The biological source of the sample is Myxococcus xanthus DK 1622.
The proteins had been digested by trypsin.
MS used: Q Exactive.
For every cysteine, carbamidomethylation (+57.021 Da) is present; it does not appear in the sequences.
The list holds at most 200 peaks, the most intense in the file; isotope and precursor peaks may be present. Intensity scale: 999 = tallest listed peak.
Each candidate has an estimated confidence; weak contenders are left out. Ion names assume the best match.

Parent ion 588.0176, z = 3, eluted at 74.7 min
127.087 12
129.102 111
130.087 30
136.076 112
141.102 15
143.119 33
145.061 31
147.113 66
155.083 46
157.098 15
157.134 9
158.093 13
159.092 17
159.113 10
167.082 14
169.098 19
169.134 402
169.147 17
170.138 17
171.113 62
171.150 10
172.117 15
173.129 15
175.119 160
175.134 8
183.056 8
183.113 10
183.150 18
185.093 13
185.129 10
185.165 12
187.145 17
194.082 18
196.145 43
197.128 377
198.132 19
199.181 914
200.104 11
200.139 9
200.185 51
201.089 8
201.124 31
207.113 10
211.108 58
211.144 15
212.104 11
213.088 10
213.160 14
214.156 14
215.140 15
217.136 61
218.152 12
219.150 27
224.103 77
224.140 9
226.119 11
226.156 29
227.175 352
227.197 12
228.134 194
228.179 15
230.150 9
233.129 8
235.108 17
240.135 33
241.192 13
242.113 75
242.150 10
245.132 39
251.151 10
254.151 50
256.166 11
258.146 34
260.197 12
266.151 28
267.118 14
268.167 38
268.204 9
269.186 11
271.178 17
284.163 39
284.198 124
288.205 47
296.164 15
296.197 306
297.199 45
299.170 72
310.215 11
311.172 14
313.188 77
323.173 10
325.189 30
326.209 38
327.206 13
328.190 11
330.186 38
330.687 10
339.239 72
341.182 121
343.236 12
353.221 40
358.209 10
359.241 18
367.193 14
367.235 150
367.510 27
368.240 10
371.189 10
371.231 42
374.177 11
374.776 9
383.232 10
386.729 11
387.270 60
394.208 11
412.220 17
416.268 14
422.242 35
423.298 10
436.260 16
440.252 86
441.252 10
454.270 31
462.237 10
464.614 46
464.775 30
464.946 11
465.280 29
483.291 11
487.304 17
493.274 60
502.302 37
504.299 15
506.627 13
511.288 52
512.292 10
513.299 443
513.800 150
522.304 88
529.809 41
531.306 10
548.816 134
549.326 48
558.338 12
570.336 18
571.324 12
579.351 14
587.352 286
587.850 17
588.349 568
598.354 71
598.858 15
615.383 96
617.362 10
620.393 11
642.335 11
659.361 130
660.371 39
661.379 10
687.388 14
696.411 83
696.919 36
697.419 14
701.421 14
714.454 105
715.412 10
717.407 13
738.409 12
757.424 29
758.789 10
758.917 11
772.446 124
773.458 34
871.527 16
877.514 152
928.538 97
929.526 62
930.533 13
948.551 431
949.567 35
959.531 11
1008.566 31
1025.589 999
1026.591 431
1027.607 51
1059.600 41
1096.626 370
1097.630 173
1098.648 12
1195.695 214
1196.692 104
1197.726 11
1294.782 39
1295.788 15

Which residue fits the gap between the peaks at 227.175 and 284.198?
Observed 57.023, residue mass 57.021, matched to glycine (G).

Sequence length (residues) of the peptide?
Residues: 17.

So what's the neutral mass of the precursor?
Take the m/z, subtract 1.00728, multiply what remains by 3, and you get 1761.031 Da.

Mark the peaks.
127.09 [int PG-CO], 129.10 [int GV-CO], 136.08 [imm(Y)], 141.10 [int AP-CO], 143.12 [int IG-CO], 145.06 [int GS], 155.08 [int PG], 157.10 [int GV], 157.13 [int AL-CO], 158.09 [y1-NH3], 167.08 [int SP-H2O], 169.10 [int AP], 169.13 [int PV-CO], 170.14 [int PV-CO M+1], 171.11 [int IG], 172.12 [int IG M+1], 175.12 [y1], 185.09 [int SP], 185.13 [int AL], 185.17 [int VI-CO], 197.13 [int PV], 198.13 [int PV M+1], 199.18 [a2], 200.19 [a2 M+1], 207.11 [int YA-CO], 213.16 [int VI], 224.10 [int GSP-H2O], 226.12 [int APG], 227.18 [b2], 228.18 [b2 M+1], 235.11 [int YA], 240.14 [int IGS-H2O], 242.11 [int GSP], 251.15 [int IH], 254.15 [int PGV], 258.15 [int IGS], 266.15 [int SPV-H2O], 268.17 [int VAP], 271.18 [y2-NH3], 284.16 [int SPV], 284.20 [b3], 288.21 [y2], 296.20 [int PVV], 297.20 [int PVV M+1], 325.19 [int VAPG], 330.19 [y5^2+], 330.69 [y5^2+ M+1], 341.18 [int GSPV], 343.24 [a4], 353.22 [b4-H2O], 359.24 [y3], 367.24 [int PVVA], 368.24 [int PVVA M+1], 371.23 [b4], 383.23 [int SPVV], 386.73 [y6^2+], 436.26 [y7^2+], 464.78 [y8^2+], 465.28 [y8^2+ M+1], 513.30 [y9^2+], 513.80 [y9^2+ M+1], 522.30 [y4], 548.82 [y10^2+], 598.35 [y11^2+], 598.86 [y11^2+ M+1], 642.34 [y5-NH3], 659.36 [y5], 660.37 [y5 M+1], 661.38 [y5 M+2], 696.41 [y13^2+], 772.45 [y6], 871.53 [y7], 928.54 [y8], 1008.57 [y9-NH3], 1025.59 [y9], 1026.59 [y9 M+1], 1096.63 [y10], 1097.63 [y10 M+1], 1195.70 [y11], 1196.69 [y11 M+1], 1294.78 [y12], 1295.79 [y12 M+1]

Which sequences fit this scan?
IIGSPVVAPGVIHYALR
How sure: 0.99
Likely interfering peptide: VQAYVLDVLR, 2+, precursor 588.34. Ions: 228.13 [b2], 299.17 [b3], 387.27 [y3], 462.24 [b4], 502.30 [y4], 615.38 [y5], 714.45 [y6], 877.51 [y7], 948.55 [y8]